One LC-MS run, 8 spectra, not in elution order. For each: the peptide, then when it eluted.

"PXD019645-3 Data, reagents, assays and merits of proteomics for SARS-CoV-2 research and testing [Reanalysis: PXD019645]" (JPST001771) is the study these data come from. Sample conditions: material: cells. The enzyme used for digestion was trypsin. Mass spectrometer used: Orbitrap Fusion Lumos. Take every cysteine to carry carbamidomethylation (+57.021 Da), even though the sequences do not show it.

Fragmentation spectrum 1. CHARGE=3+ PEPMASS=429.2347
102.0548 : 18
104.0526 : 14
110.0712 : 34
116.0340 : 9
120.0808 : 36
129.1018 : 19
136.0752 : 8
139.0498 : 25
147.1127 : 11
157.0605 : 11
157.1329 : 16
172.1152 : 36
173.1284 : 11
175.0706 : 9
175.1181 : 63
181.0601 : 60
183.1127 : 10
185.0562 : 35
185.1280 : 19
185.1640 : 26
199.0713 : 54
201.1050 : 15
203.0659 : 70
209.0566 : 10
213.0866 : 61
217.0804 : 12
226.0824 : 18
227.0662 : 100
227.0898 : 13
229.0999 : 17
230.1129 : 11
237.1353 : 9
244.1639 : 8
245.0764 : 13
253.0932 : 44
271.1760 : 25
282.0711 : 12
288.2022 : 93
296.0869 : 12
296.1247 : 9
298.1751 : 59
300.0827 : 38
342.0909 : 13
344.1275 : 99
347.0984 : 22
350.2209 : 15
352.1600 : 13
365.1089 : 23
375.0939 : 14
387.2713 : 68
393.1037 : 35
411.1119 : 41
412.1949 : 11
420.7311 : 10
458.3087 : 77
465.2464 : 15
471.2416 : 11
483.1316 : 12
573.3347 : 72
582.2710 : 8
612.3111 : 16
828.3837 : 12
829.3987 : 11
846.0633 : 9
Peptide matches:
  LVHDFTDAVIR	secure
Annotation:
102.0548 : 18 "?"
104.0526 : 14 "?"
110.0712 : 34 "imm(H)"
116.0340 : 9 "?"
120.0808 : 36 "imm(F)"
129.1018 : 19 "?"
136.0752 : 8 "?"
139.0498 : 25 "?"
147.1127 : 11 "?"
157.0605 : 11 "?"
157.1329 : 16 "?"
172.1152 : 36 "?"
173.1284 : 11 "?"
175.0706 : 9 "?"
175.1181 : 63 "y1"
181.0601 : 60 "?"
183.1127 : 10 "?"
185.0562 : 35 "?"
185.1280 : 19 "?"
185.1640 : 26 "a2"
199.0713 : 54 "?"
201.1050 : 15 "?"
203.0659 : 70 "?"
209.0566 : 10 "?"
213.0866 : 61 "?"
217.0804 : 12 "?"
226.0824 : 18 "?"
227.0662 : 100 "?"
227.0898 : 13 "?"
229.0999 : 17 "?"
230.1129 : 11 "?"
237.1353 : 9 "?"
244.1639 : 8 "?"
245.0764 : 13 "?"
253.0932 : 44 "?"
271.1760 : 25 "y2-NH3"
282.0711 : 12 "?"
288.2022 : 93 "y2"
296.0869 : 12 "?"
296.1247 : 9 "?"
298.1751 : 59 "?"
300.0827 : 38 "?"
342.0909 : 13 "?"
344.1275 : 99 "?"
347.0984 : 22 "?"
350.2209 : 15 "b3"
352.1600 : 13 "int VHD"
365.1089 : 23 "?"
375.0939 : 14 "?"
387.2713 : 68 "y3"
393.1037 : 35 "?"
411.1119 : 41 "?"
412.1949 : 11 "?"
420.7311 : 10 "?"
458.3087 : 77 "y4"
465.2464 : 15 "b4"
471.2416 : 11 "?"
483.1316 : 12 "?"
573.3347 : 72 "y5"
582.2710 : 8 "?"
612.3111 : 16 "b5"
828.3837 : 12 "b7"
829.3987 : 11 "?"
846.0633 : 9 "?"
Eluted at 9.0 min

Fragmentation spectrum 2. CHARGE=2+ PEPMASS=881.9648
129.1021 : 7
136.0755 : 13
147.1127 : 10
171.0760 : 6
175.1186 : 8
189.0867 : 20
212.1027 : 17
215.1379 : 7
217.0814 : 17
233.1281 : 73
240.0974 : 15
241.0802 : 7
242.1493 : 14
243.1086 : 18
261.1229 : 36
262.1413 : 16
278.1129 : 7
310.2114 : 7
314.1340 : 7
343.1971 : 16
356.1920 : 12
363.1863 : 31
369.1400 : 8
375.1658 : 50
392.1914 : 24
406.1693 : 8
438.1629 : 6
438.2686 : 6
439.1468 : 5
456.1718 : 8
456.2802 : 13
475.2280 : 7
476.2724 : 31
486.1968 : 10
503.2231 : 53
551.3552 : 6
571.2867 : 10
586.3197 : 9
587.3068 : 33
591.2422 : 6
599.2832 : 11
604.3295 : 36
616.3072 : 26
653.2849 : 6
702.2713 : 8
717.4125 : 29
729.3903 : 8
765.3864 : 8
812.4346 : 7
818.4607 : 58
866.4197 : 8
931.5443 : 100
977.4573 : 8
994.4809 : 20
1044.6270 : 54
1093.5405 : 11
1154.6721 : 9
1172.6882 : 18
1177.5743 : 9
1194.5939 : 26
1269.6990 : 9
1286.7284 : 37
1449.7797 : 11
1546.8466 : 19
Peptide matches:
  SEPYNQILTIQLTDK	secure
Annotation:
129.1021 : 7 "y1-H2O"
136.0755 : 13 "imm(Y)"
147.1127 : 10 "y1"
171.0760 : 6 "?"
175.1186 : 8 "?"
189.0867 : 20 "a2"
212.1027 : 17 "?"
215.1379 : 7 "int LT"
217.0814 : 17 "b2"
233.1281 : 73 "int PY-CO"
240.0974 : 15 "?"
241.0802 : 7 "?"
242.1493 : 14 "int QI"
243.1086 : 18 "int NQ"
261.1229 : 36 "int PY"
262.1413 : 16 "y2"
278.1129 : 7 "int YN"
310.2114 : 7 "?"
314.1340 : 7 "b3"
343.1971 : 16 "int TIQ"
356.1920 : 12 "int NQI"
363.1863 : 31 "y3"
369.1400 : 8 "?"
375.1658 : 50 "int PYN"
392.1914 : 24 "?"
406.1693 : 8 "int YNQ"
438.1629 : 6 "?"
438.2686 : 6 "?"
439.1468 : 5 "?"
456.1718 : 8 "?"
456.2802 : 13 "int QILT"
475.2280 : 7 "?"
476.2724 : 31 "y4"
486.1968 : 10 "?"
503.2231 : 53 "int PYNQ"
551.3552 : 6 "?"
571.2867 : 10 "?"
586.3197 : 9 "y5-H2O"
587.3068 : 33 "y5-NH3"
591.2422 : 6 "b5"
599.2832 : 11 "?"
604.3295 : 36 "y5"
616.3072 : 26 "int PYNQI"
653.2849 : 6 "?"
702.2713 : 8 "b6-NH3"
717.4125 : 29 "y6"
729.3903 : 8 "int PYNQIL"
765.3864 : 8 "?"
812.4346 : 7 "?"
818.4607 : 58 "y7"
866.4197 : 8 "?"
931.5443 : 100 "y8"
977.4573 : 8 "?"
994.4809 : 20 "?"
1044.6270 : 54 "y9"
1093.5405 : 11 "?"
1154.6721 : 9 "y10-H2O"
1172.6882 : 18 "y10"
1177.5743 : 9 "?"
1194.5939 : 26 "?"
1269.6990 : 9 "y11-NH3"
1286.7284 : 37 "y11"
1449.7797 : 11 "y12"
1546.8466 : 19 "y13"
Eluted at 13.1 min

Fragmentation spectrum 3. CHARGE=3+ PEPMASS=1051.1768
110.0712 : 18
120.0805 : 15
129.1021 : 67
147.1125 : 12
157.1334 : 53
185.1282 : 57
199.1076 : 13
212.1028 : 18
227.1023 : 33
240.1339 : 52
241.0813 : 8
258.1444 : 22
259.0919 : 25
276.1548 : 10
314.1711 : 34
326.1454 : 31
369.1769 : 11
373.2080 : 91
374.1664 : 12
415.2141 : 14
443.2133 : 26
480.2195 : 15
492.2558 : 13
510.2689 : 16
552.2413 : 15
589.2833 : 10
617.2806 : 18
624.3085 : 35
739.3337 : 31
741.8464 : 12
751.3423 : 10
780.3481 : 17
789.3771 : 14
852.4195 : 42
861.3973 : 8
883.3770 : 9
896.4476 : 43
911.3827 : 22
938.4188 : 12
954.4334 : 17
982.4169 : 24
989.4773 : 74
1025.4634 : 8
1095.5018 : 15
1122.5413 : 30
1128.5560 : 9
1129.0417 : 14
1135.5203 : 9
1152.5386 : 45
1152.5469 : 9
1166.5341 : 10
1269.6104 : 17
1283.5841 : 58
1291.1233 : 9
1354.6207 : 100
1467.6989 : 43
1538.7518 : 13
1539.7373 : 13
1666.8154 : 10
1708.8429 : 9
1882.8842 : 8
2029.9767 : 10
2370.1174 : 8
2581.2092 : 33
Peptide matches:
  ALEEKPNNPEFSSGLAIAMYHLDNHPEK	secure
Annotation:
110.0712 : 18 "imm(H)"
120.0805 : 15 "imm(F)"
129.1021 : 67 "y1-H2O"
147.1125 : 12 "y1"
157.1334 : 53 "a2"
185.1282 : 57 "b2"
199.1076 : 13 "int PE-CO"
212.1028 : 18 "int PN"
227.1023 : 33 "int PE"
240.1339 : 52 "?"
241.0813 : 8 "int EE-H2O"
258.1444 : 22 "y2-H2O"
259.0919 : 25 "int EE"
276.1548 : 10 "y2"
314.1711 : 34 "b3"
326.1454 : 31 "int PNN"
369.1769 : 11 "?"
373.2080 : 91 "y3"
374.1664 : 12 "?"
415.2141 : 14 "?"
443.2133 : 26 "b4"
480.2195 : 15 "int HLDN"
492.2558 : 13 "y4-H2O"
510.2689 : 16 "y4"
552.2413 : 15 "int PNNPE"
589.2833 : 10 "?"
617.2806 : 18 "?"
624.3085 : 35 "y5"
739.3337 : 31 "y6"
741.8464 : 12 "b14-H2O++"
751.3423 : 10 "?"
780.3481 : 17 "?"
789.3771 : 14 "?"
852.4195 : 42 "y7"
861.3973 : 8 "?"
883.3770 : 9 "?"
896.4476 : 43 "b8"
911.3827 : 22 "?"
938.4188 : 12 "?"
954.4334 : 17 "?"
982.4169 : 24 "?"
989.4773 : 74 "y8"
1025.4634 : 8 "?"
1095.5018 : 15 "?"
1122.5413 : 30 "b10"
1128.5560 : 9 "?"
1129.0417 : 14 "?"
1135.5203 : 9 "y9-NH3"
1152.5386 : 45 "?"
1152.5469 : 9 "y9"
1166.5341 : 10 "?"
1269.6104 : 17 "b11"
1283.5841 : 58 "y10"
1291.1233 : 9 "?"
1354.6207 : 100 "y11"
1467.6989 : 43 "y12"
1538.7518 : 13 "y13"
1539.7373 : 13 "?"
1666.8154 : 10 "b16-H2O"
1708.8429 : 9 "y15"
1882.8842 : 8 "?"
2029.9767 : 10 "y18"
2370.1174 : 8 "y21"
2581.2092 : 33 "y23"
Eluted at 11.0 min

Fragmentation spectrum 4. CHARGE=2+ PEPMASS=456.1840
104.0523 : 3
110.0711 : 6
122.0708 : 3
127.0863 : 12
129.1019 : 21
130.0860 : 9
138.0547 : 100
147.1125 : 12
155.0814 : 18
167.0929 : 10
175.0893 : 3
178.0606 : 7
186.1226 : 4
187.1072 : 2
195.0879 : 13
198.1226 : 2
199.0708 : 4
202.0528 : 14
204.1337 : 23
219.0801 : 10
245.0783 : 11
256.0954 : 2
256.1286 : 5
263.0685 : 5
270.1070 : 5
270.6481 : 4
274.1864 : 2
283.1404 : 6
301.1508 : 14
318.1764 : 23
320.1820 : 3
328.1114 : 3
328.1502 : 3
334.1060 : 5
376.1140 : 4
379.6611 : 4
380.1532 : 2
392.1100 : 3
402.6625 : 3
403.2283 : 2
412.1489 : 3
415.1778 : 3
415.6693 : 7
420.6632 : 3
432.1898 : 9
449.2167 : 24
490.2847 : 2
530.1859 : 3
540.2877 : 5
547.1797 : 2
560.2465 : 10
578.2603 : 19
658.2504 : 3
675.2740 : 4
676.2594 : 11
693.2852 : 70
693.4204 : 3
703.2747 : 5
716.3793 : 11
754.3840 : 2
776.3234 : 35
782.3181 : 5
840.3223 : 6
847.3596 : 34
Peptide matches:
  AM(ox)DEMNGK	secure
Annotation:
104.0523 : 3 "imm(M)"
110.0711 : 6 "?"
122.0708 : 3 "?"
127.0863 : 12 "?"
129.1019 : 21 "y1-H2O"
130.0860 : 9 "y1-NH3"
138.0547 : 100 "?"
147.1125 : 12 "y1"
155.0814 : 18 "b2-CH4SO"
167.0929 : 10 "?"
175.0893 : 3 "?"
178.0606 : 7 "?"
186.1226 : 4 "y2-H2O"
187.1072 : 2 "y2-NH3"
195.0879 : 13 "?"
198.1226 : 2 "?"
199.0708 : 4 "?"
202.0528 : 14 "?"
204.1337 : 23 "y2"
219.0801 : 10 "b2"
245.0783 : 11 "?"
256.0954 : 2 "?"
256.1286 : 5 "?"
263.0685 : 5 "?"
270.1070 : 5 "b3-CH4SO"
270.6481 : 4 "?"
274.1864 : 2 "?"
283.1404 : 6 "?"
301.1508 : 14 "y3-NH3"
318.1764 : 23 "y3"
320.1820 : 3 "?"
328.1114 : 3 "?"
328.1502 : 3 "?"
334.1060 : 5 "b3"
376.1140 : 4 "int DEM"
379.6611 : 4 "?"
380.1532 : 2 "?"
392.1100 : 3 "int M(ox)DE"
402.6625 : 3 "?"
403.2283 : 2 "?"
412.1489 : 3 "y7-NH3++"
415.1778 : 3 "?"
415.6693 : 7 "?"
420.6632 : 3 "y7++"
432.1898 : 9 "y4-NH3"
449.2167 : 24 "y4"
490.2847 : 2 "?"
530.1859 : 3 "?"
540.2877 : 5 "?"
547.1797 : 2 "?"
560.2465 : 10 "y5-H2O"
578.2603 : 19 "y5"
658.2504 : 3 "?"
675.2740 : 4 "y6-H2O"
676.2594 : 11 "y6-NH3"
693.2852 : 70 "y6"
693.4204 : 3 "?"
703.2747 : 5 "?"
716.3793 : 11 "?"
754.3840 : 2 "?"
776.3234 : 35 "y7-CH4SO"
782.3181 : 5 "?"
840.3223 : 6 "y7"
847.3596 : 34 "?"
Eluted at 2.3 min

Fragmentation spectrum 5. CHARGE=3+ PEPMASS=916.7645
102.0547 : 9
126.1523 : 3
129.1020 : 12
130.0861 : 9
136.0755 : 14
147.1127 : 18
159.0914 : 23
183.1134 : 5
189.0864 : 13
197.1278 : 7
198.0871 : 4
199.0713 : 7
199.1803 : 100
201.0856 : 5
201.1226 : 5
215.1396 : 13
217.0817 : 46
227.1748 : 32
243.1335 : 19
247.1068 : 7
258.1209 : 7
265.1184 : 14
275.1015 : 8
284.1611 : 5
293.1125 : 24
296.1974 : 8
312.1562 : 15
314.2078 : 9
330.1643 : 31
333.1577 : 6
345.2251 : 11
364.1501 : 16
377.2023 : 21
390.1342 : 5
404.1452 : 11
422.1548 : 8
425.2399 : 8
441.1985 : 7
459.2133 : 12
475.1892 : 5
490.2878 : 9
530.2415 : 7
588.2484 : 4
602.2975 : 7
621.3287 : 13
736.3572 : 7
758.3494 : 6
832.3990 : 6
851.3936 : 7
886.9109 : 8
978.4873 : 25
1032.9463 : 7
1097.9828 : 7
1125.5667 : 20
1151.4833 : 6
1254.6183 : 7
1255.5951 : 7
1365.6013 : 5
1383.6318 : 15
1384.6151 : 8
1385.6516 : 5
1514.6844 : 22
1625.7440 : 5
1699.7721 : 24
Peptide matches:
  LLSELEYEAWMEEFKNDMLTEK	secure
Annotation:
102.0547 : 9 "imm(E)"
126.1523 : 3 "?"
129.1020 : 12 "y1-H2O"
130.0861 : 9 "y1-NH3"
136.0755 : 14 "imm(Y)"
147.1127 : 18 "y1"
159.0914 : 23 "imm(W)"
183.1134 : 5 "int LS-H2O"
189.0864 : 13 "int SE-CO"
197.1278 : 7 "int LT-H2O"
198.0871 : 4 "?"
199.0713 : 7 "int SE-H2O"
199.1803 : 100 "a2"
201.0856 : 5 "int EA"
201.1226 : 5 "int LS"
215.1396 : 13 "int LT"
217.0817 : 46 "int SE"
227.1748 : 32 "b2"
243.1335 : 19 "int EL"
247.1068 : 7 "?"
258.1209 : 7 "?"
265.1184 : 14 "int EY-CO"
275.1015 : 8 "int EY-H2O"
284.1611 : 5 "?"
293.1125 : 24 "int EY"
296.1974 : 8 "b3-H2O"
312.1562 : 15 "int LSE-H2O"
314.2078 : 9 "b3"
330.1643 : 31 "int LSE"
333.1577 : 6 "?"
345.2251 : 11 "?"
364.1501 : 16 "int YEA"
377.2023 : 21 "y3"
390.1342 : 5 "int MEE"
404.1452 : 11 "int EYE-H2O"
422.1548 : 8 "int EYE"
425.2399 : 8 "b4-H2O"
441.1985 : 7 "?"
459.2133 : 12 "?"
475.1892 : 5 "?"
490.2878 : 9 "y4"
530.2415 : 7 "?"
588.2484 : 4 "?"
602.2975 : 7 "?"
621.3287 : 13 "y5"
736.3572 : 7 "y6"
758.3494 : 6 "?"
832.3990 : 6 "y7-H2O"
851.3936 : 7 "?"
886.9109 : 8 "?"
978.4873 : 25 "y8"
1032.9463 : 7 "?"
1097.9828 : 7 "?"
1125.5667 : 20 "y9"
1151.4833 : 6 "?"
1254.6183 : 7 "y10"
1255.5951 : 7 "?"
1365.6013 : 5 "?"
1383.6318 : 15 "y11"
1384.6151 : 8 "?"
1385.6516 : 5 "?"
1514.6844 : 22 "y12"
1625.7440 : 5 "?"
1699.7721 : 24 "?"
Eluted at 16.3 min

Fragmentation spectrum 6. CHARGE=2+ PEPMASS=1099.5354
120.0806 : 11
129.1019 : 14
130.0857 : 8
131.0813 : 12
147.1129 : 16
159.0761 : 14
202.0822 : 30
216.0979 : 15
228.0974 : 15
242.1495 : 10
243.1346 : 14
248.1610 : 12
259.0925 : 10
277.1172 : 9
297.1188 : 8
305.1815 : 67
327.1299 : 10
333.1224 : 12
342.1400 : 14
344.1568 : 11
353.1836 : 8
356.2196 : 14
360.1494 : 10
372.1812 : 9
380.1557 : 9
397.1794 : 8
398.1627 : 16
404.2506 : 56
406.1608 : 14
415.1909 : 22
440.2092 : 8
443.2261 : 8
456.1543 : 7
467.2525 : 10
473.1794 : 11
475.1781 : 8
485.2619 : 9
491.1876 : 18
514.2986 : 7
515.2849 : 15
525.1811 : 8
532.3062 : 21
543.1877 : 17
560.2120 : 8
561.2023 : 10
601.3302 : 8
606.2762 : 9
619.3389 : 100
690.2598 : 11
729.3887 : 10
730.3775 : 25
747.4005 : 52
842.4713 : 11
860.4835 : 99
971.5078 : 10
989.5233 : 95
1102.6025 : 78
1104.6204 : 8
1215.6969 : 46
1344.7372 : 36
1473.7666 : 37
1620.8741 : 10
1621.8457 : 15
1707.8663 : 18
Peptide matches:
  GTSNMSFEELLELQSQVGTK	secure
Annotation:
120.0806 : 11 "imm(F)"
129.1019 : 14 "y1-H2O"
130.0857 : 8 "y1-NH3"
131.0813 : 12 "a2"
147.1129 : 16 "y1"
159.0761 : 14 "b2"
202.0822 : 30 "int SN"
216.0979 : 15 "int QS"
228.0974 : 15 "b3-H2O"
242.1495 : 10 "int LQ"
243.1346 : 14 "int EL"
248.1610 : 12 "y2"
259.0925 : 10 "int EE"
277.1172 : 9 "int FE"
297.1188 : 8 "?"
305.1815 : 67 "y3"
327.1299 : 10 "?"
333.1224 : 12 "int SNM"
342.1400 : 14 "b4-H2O"
344.1568 : 11 "int QSQ"
353.1836 : 8 "?"
356.2196 : 14 "int ELL"
360.1494 : 10 "b4"
372.1812 : 9 "?"
380.1557 : 9 "?"
397.1794 : 8 "?"
398.1627 : 16 "?"
404.2506 : 56 "y4"
406.1608 : 14 "int FEE"
415.1909 : 22 "?"
440.2092 : 8 "?"
443.2261 : 8 "int QSQV"
456.1543 : 7 "?"
467.2525 : 10 "?"
473.1794 : 11 "b5-H2O"
475.1781 : 8 "?"
485.2619 : 9 "int EELL"
491.1876 : 18 "b5"
514.2986 : 7 "y5-H2O"
515.2849 : 15 "y5-NH3"
525.1811 : 8 "?"
532.3062 : 21 "y5"
543.1877 : 17 "?"
560.2120 : 8 "b6-H2O"
561.2023 : 10 "b6-NH3"
601.3302 : 8 "y6-H2O"
606.2762 : 9 "?"
619.3389 : 100 "y6"
690.2598 : 11 "?"
729.3887 : 10 "y7-H2O"
730.3775 : 25 "y7-NH3"
747.4005 : 52 "y7"
842.4713 : 11 "y8-H2O"
860.4835 : 99 "y8"
971.5078 : 10 "y9-H2O"
989.5233 : 95 "y9"
1102.6025 : 78 "y10"
1104.6204 : 8 "?"
1215.6969 : 46 "y11"
1344.7372 : 36 "y12"
1473.7666 : 37 "y13"
1620.8741 : 10 "y14"
1621.8457 : 15 "?"
1707.8663 : 18 "y15"
Eluted at 15.0 min

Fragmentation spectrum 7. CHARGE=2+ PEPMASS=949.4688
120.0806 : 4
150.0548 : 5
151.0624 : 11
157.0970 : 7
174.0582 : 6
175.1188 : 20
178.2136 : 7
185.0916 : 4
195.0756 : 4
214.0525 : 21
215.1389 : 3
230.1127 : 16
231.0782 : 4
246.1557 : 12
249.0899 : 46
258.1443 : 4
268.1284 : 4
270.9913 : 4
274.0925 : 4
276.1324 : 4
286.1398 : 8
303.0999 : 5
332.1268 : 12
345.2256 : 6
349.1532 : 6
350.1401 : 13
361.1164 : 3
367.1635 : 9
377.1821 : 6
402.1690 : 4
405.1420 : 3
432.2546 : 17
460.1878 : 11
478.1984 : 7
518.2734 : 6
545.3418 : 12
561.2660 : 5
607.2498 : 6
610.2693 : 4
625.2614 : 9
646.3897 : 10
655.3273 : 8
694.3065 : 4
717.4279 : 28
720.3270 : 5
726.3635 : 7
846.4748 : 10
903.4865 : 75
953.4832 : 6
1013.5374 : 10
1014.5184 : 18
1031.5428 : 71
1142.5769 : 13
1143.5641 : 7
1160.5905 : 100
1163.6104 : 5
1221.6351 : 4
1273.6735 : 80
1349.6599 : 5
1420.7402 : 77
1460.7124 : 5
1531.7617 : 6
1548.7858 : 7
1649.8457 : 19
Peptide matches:
  TM(ox)TQFLEQGEATLSVAR	secure
Annotation:
120.0806 : 4 "imm(F)"
150.0548 : 5 "?"
151.0624 : 11 "?"
157.0970 : 7 "?"
174.0582 : 6 "?"
175.1188 : 20 "y1"
178.2136 : 7 "?"
185.0916 : 4 "b2-CH4SO"
195.0756 : 4 "?"
214.0525 : 21 "?"
215.1389 : 3 "int TL"
230.1127 : 16 "int TQ"
231.0782 : 4 "b2-H2O"
246.1557 : 12 "y2"
249.0899 : 46 "b2"
258.1443 : 4 "int SVA"
268.1284 : 4 "?"
270.9913 : 4 "?"
274.0925 : 4 "?"
276.1324 : 4 "int QF"
286.1398 : 8 "b3-CH4SO"
303.0999 : 5 "?"
332.1268 : 12 "b3-H2O"
345.2256 : 6 "y3"
349.1532 : 6 "?"
350.1401 : 13 "b3"
361.1164 : 3 "?"
367.1635 : 9 "?"
377.1821 : 6 "int TQF"
402.1690 : 4 "?"
405.1420 : 3 "?"
432.2546 : 17 "y4"
460.1878 : 11 "b4-H2O"
478.1984 : 7 "b4"
518.2734 : 6 "?"
545.3418 : 12 "y5"
561.2660 : 5 "b5-CH4SO"
607.2498 : 6 "b5-H2O"
610.2693 : 4 "?"
625.2614 : 9 "b5"
646.3897 : 10 "y6"
655.3273 : 8 "?"
694.3065 : 4 "?"
717.4279 : 28 "y7"
720.3270 : 5 "b6-H2O"
726.3635 : 7 "?"
846.4748 : 10 "y8"
903.4865 : 75 "y9"
953.4832 : 6 "?"
1013.5374 : 10 "y10-H2O"
1014.5184 : 18 "y10-NH3"
1031.5428 : 71 "y10"
1142.5769 : 13 "y11-H2O"
1143.5641 : 7 "y11-NH3"
1160.5905 : 100 "y11"
1163.6104 : 5 "?"
1221.6351 : 4 "?"
1273.6735 : 80 "y12"
1349.6599 : 5 "?"
1420.7402 : 77 "y13"
1460.7124 : 5 "?"
1531.7617 : 6 "y14-NH3"
1548.7858 : 7 "y14"
1649.8457 : 19 "y15"
Eluted at 11.4 min

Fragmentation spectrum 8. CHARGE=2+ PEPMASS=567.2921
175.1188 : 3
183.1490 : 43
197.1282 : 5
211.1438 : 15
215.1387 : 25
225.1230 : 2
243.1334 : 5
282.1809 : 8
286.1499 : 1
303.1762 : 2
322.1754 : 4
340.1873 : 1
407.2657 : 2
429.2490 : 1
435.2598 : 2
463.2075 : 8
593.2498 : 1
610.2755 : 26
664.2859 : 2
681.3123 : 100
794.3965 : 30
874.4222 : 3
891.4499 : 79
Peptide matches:
  ELPIAFCQR	secure
Annotation:
175.1188 : 3 "y1"
183.1490 : 43 "int LP-CO"
197.1282 : 5 "?"
211.1438 : 15 "int LP"
215.1387 : 25 "a2"
225.1230 : 2 "b2-H2O"
243.1334 : 5 "b2"
282.1809 : 8 "int PIA"
286.1499 : 1 "y2-NH3"
303.1762 : 2 "y2"
322.1754 : 4 "b3-H2O"
340.1873 : 1 "b3"
407.2657 : 2 "?"
429.2490 : 1 "int PIAF"
435.2598 : 2 "b4-H2O"
463.2075 : 8 "y3"
593.2498 : 1 "y4-NH3"
610.2755 : 26 "y4"
664.2859 : 2 "y5-NH3"
681.3123 : 100 "y5"
794.3965 : 30 "y6"
874.4222 : 3 "y7-NH3"
891.4499 : 79 "y7"
Eluted at 10.7 min